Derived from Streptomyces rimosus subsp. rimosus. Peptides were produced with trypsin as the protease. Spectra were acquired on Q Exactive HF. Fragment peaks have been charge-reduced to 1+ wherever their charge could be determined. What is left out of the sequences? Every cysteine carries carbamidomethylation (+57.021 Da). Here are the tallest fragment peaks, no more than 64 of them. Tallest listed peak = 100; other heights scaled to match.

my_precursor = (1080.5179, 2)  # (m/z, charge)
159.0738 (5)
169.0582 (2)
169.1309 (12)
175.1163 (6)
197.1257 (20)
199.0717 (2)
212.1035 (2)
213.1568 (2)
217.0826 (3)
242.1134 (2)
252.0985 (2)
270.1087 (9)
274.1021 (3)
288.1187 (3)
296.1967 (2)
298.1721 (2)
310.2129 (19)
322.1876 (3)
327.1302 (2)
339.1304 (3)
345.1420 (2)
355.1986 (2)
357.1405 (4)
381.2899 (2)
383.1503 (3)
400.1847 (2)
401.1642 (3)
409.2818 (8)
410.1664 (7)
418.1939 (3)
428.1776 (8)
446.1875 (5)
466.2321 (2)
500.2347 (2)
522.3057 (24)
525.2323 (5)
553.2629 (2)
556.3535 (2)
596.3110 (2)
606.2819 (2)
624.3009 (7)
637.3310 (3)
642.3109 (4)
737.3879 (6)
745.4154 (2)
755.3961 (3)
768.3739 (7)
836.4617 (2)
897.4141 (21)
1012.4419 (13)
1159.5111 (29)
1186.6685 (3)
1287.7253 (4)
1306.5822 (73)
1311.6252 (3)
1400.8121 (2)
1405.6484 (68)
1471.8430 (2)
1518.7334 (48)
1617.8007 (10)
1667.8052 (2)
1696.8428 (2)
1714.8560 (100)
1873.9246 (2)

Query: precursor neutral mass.
2159.021 Da [(m/z − 1.00728) × 2].

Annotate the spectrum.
{"y2": 322.19, "y4": 522.31, "y5": 637.33, "y6": 768.37, "y7": 897.41, "y8": 1012.44, "y9": 1159.51, "y10": 1306.58, "y11": 1405.65, "y12": 1518.73, "y13": 1617.80, "y14": 1714.86, "b3": 288.12, "b4": 345.14, "b5": 446.19, "b7": 642.31, "b8": 755.40, "y14-18": 1696.84, "b3-18": 270.11, "b4-18": 327.13, "b5-18": 428.18, "b6-18": 525.23, "b7-18": 624.30, "b8-18": 737.39, "a5": 418.19, "internal-SE-18": 199.07, "internal-SE": 217.08, "internal-SEG": 274.10, "internal-PVI": 310.21, "internal-GTPV": 355.20, "internal-PVIV": 409.28, "internal-PVIVF": 556.35}

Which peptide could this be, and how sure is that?
1. ASEGTPVIVFFDEMDSLFR, 0.99

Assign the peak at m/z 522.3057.
m/z 522.3057 represents y4, namely the last 4 residues (SLFR), charge 1+.

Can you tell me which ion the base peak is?
Ion: y14. m/z: 1714.8560. Corresponds to the last 14 residues (PVIVFFDEMDSLFR), charge 1+.

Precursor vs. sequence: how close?
The deviation from the calculated m/z of 1080.5195 is -1.5 ppm.